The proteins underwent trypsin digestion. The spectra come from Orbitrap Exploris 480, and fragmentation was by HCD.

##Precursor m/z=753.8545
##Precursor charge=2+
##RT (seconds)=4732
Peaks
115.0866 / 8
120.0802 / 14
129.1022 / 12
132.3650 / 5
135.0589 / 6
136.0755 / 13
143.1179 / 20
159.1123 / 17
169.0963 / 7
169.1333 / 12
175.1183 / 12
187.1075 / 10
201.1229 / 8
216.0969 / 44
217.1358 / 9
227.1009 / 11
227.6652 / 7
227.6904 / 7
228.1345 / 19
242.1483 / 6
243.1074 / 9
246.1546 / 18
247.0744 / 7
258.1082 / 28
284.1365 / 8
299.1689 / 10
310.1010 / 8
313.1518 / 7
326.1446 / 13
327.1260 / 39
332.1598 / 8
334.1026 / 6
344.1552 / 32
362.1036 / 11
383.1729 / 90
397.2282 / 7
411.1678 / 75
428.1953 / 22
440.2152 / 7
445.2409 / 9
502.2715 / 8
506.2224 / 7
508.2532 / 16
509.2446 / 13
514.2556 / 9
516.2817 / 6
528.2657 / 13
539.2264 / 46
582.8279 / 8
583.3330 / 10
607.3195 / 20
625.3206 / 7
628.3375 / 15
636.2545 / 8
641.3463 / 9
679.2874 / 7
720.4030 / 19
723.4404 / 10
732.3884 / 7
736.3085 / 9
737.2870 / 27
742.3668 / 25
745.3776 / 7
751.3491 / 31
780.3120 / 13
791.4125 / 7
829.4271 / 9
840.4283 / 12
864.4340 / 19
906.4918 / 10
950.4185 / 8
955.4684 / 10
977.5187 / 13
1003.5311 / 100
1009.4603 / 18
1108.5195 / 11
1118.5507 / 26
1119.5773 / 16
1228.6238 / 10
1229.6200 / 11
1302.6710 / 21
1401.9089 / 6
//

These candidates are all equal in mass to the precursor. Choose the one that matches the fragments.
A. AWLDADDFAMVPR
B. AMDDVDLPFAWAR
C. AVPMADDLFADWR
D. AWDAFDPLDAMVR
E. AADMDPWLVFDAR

Answer E: AADMDPWLVFDAR. A count of matched b and y ions gives 2 for A, 2 for B, 2 for C, 1 for D and 10 for E.

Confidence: 0.99
Annotated peaks: a2 (115.0866), immonium F (120.0802), y1 (175.1183), y2 (246.1546), b3 (258.1082), y3-NH3 (344.1552), internal DMD (362.1036), y8(2+) (502.2715), y4 (508.2532), y5 (607.3195), y6 (720.4030), y7 (906.4918), y8 (1003.5311), y9 (1118.5507)